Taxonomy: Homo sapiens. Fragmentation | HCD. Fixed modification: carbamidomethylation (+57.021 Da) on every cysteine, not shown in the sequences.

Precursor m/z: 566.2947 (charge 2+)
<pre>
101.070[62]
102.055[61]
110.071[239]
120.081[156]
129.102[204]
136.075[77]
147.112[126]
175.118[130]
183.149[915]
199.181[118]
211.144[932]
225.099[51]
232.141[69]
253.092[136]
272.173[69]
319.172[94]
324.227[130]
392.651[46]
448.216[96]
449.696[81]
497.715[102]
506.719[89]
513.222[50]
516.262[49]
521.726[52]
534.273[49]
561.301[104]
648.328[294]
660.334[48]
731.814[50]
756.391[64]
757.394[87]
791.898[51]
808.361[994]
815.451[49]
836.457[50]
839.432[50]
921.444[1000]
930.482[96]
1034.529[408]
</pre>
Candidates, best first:
#1 PLICSLESGR: high, 99%
Modifications: only the fixed ones | Theoretical neutral mass: 1130.5754 Da | Error: -0.5 ppm | Matched intensity: 69% | Cleavages seen: 9 of 9 | Protein: Thyroglobulin (TG, P01266) | Residues: 1261-1270 | Order not shown by the fragments: none
Assignments: {"175.118": "y1+", "232.141": "y2+", "319.172": "y3+", "448.216": "y4+", "561.301": "y5+", "648.328": "y6+", "808.361": "y7+", "921.444": "y8+", "1034.529": "y9+", "211.144": "b2+", "324.227": "b3+", "183.149": "a2+", "102.055": "imm. E"}